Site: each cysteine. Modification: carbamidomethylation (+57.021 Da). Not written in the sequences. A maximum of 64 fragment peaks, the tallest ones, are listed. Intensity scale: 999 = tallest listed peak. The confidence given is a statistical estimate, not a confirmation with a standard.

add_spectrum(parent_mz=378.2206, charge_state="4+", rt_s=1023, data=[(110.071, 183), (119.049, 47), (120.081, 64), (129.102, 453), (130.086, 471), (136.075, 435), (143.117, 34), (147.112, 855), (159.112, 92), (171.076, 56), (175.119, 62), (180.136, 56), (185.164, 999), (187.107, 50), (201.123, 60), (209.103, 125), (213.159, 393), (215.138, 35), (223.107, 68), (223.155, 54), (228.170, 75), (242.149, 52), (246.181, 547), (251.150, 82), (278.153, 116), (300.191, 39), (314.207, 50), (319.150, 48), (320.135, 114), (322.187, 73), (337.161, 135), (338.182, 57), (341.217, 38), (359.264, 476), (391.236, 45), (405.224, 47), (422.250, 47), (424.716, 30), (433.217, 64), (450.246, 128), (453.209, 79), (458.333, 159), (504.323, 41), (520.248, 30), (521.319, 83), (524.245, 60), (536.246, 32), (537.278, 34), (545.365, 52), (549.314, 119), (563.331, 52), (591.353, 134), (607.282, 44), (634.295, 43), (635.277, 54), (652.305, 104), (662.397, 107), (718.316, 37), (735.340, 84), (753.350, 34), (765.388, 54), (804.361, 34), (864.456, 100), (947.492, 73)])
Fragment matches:
- 147.112: y1 +K
- 246.181: y2 +V
- 359.264: y3 +I
- 180.136: y3(2+)
- 458.333: y4 +V
- 545.365: y5 +S
- 213.159: b2 +VL
- 341.217: b3 +Q
- 549.314: b5 +AH
- 662.397: b6 +I
- 864.456: b8 +SD
- 129.102: y1-18
- 130.086: y1-17
- 228.170: y2-18
- 947.492: b9-18
- 185.164: a2
- 521.319: a5
- 159.112: int SV-28
- 187.107: int SV
- 201.123: int IS
- 209.103: int AH
- 223.155: int HI-28
- 242.149: int LQ
- 251.150: int HI
- 300.191: int SVI
- 322.187: int AHI
- 337.161: int QAH
- 338.182: int HIS
- 450.246: int LQAH
- 453.209: int HISD
- 110.071: imm(H)
Match: VLQAHISDTSVIVK
ID confidence: 0.99
Error: -1.9 ppm
Explained intensity: 74%
Bonds covered: 10 of 13
Residues the ladder does not order: V1-L2, A4-H5, S7-D8

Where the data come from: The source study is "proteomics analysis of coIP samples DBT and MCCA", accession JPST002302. The sample was obtained from Mus musculus. Conditions of this sample: treatment: anti-MCCA antibody pull-down. The digestion used trypsin. Peptides were fragmented with HCD and the spectra were recorded on Q Exactive.